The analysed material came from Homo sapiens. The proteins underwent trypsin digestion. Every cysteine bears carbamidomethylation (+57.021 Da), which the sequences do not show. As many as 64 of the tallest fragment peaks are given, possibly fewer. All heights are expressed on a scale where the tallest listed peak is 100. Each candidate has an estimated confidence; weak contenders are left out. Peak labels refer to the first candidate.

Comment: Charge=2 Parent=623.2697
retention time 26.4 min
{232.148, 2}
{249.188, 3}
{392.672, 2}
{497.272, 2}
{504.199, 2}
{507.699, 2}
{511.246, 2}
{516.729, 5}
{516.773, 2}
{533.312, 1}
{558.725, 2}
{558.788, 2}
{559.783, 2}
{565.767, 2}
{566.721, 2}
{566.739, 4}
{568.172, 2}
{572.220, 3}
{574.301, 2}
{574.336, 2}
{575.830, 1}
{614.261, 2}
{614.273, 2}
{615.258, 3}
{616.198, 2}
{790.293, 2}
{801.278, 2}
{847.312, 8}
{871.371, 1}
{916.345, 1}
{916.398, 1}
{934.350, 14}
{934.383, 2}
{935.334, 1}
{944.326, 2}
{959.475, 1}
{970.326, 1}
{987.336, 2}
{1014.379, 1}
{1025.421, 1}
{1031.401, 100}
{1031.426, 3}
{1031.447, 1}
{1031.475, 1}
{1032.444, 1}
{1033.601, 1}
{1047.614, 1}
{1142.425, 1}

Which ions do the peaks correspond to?
y(8)-NH3++	507.699
y(9)++	566.721
precursor-H2O++	614.261
y(5)	790.293
y(6)	847.312
y(7)-H2O	916.345
y(7)	934.350
b(8)	1014.379
y(8)	1031.401

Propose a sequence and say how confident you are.
LTPSGY(+79.97)EWGR
How sure: 99%

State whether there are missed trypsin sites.
There are none.

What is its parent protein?
Pre-mRNA-processing-splicing factor 8 (PRPF8, Q6P2Q9), residues 2230 to 2239.

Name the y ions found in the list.
y5, y6, y7, y8 and y9.

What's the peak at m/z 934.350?
At m/z 934.350 the ion is y(7), which denotes the last 7 residues (SGYEWGR), charge 1+.